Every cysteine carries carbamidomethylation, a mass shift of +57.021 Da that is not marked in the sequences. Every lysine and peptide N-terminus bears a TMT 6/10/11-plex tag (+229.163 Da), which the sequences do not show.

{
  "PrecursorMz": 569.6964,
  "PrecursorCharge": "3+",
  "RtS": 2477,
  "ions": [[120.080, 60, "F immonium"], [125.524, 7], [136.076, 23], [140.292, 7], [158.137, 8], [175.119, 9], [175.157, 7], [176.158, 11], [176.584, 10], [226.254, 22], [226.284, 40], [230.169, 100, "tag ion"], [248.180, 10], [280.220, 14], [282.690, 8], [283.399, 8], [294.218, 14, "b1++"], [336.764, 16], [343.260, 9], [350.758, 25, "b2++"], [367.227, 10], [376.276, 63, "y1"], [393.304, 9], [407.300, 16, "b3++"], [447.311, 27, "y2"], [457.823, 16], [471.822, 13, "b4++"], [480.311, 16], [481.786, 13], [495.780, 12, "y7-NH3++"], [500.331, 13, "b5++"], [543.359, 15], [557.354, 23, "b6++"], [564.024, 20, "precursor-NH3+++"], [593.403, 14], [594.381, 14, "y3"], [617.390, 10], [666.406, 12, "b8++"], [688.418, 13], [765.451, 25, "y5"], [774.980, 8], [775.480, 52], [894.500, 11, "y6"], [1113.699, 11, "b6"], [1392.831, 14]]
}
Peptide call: KLLEGNFAK (prob. 0.99)
Mods: only the fixed ones; Calculated mass: 1706.0699 Da; Explained intensity: 54%; Bond coverage: 8 of 8; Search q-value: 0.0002; Protein: mRNA-capping enzyme (RNGTT, O60942); Position in protein: 423-431; Neutral mass: 1706.067 Da; Order not fixed by the main ion series: none

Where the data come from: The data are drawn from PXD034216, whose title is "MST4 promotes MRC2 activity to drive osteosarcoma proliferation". Derived from Homo sapiens. Conditions of this sample: strain: SaOS-2; material: osteosarcoma cells; tmt mix: MST4 overexpression and empty vector control, three replicates each. Cleaved with trypsin. Instrument and fragmentation method: Orbitrap Fusion, HCD.